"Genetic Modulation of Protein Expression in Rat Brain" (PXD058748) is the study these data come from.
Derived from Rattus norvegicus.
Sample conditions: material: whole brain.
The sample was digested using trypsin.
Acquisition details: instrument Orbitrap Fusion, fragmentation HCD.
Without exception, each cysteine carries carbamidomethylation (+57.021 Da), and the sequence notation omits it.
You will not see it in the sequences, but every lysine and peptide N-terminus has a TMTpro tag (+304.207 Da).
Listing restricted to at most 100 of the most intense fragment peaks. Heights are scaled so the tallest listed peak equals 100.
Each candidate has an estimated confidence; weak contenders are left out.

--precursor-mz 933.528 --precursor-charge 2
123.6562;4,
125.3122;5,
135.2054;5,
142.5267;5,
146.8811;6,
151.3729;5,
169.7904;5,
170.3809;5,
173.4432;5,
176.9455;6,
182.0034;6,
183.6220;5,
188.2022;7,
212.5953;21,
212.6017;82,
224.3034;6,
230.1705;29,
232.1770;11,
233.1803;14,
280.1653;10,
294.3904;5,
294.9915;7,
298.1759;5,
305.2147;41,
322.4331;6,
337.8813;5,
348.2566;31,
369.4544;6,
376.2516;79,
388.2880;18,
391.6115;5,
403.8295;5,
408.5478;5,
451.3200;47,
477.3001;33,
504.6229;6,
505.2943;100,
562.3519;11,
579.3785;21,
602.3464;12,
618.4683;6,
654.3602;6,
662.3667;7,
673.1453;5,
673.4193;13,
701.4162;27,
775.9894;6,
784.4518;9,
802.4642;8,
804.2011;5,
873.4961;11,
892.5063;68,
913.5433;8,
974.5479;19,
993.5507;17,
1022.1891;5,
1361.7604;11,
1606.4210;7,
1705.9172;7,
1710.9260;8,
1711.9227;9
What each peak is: 505.2943 is b2, 376.2516 is b1, 892.5063 is y5, 451.3200 is y1, 305.2147 is cleaved tag, 477.3001 is a2, 348.2566 is a1, 701.4162 is b4, 579.3785 is y2, 974.5479 is b7, 993.5507 is y6, 673.4193 is a4, 602.3464 is b3, 873.4961 is b6, 1361.7604 is y10, 562.3519 is y2-NH3, 280.1653 is internal-PVT-H2O, 784.4518 is b5-H2O, 802.4642 is b5, 298.1759 is internal-PVT
Best candidate: AEPVTATPSEQK
Confidence in the match: 99%
Close rivals: none found
Mods: only the fixed ones; Bond coverage: 9 of 11; Species: Rattus norvegicus; Stretches of unproven order: P8-E10